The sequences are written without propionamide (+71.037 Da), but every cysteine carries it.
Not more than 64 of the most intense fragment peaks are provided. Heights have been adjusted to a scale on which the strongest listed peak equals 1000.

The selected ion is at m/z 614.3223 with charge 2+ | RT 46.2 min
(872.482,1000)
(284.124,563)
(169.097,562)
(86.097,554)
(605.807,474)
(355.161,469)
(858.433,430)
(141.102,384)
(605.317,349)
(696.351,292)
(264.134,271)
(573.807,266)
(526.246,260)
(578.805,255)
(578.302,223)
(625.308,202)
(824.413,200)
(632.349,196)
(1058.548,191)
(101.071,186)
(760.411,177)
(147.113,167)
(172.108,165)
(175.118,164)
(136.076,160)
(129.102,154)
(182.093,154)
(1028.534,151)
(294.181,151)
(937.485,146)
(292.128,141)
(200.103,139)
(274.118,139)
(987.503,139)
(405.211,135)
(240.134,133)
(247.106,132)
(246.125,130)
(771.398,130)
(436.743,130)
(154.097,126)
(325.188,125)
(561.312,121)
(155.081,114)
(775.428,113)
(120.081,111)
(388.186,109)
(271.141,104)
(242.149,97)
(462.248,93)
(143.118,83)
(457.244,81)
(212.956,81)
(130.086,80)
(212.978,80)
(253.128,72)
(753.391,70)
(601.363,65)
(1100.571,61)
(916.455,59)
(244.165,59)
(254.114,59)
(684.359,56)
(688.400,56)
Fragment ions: 147.113 is y1 +K, 294.181 is y2 +F, 858.433 is y7, 1028.534 is y9 +AV, 200.103 is b2 +QA, 271.141 is b3 +A, 457.244 is b5 +VS, 771.398 is b8 +SLN, 129.102 is y1-18, 130.086 is y1-17, 182.093 is b2-18, 253.128 is b3-18, 254.114 is b3-17, 753.391 is b8-18, 916.455 is b9-18, 101.071 is a1, 172.108 is a2, 605.317 is prec-18(2+), 605.807 is prec-17(2+), 242.149 is internal-AAV, 86.097 is imm. L/I, 120.081 is imm. F, 136.076 is imm. Y
Leading candidate: QAAVSSLNYFK - 99%
Chemical formula: C56H86N14O17; Monoisotopic mass: 1226.6295 Da; Bonds covered: 7 of 10; From protein: Aminopeptidase N (ANPEP, P79098); Location: 695-705; Protein's organism: Bos taurus; Stretches of unproven order: Q1-A2, S6-N8

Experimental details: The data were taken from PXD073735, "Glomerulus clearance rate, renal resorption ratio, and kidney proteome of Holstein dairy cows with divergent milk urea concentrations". Sample organism: Bos taurus. Sample details: strain: German Holstein; material: kidney cortex and medulla; medium: total mixed ration, 15% crude protein. The proteins were cleaved with trypsin. The instrument used was Q Exactive HF.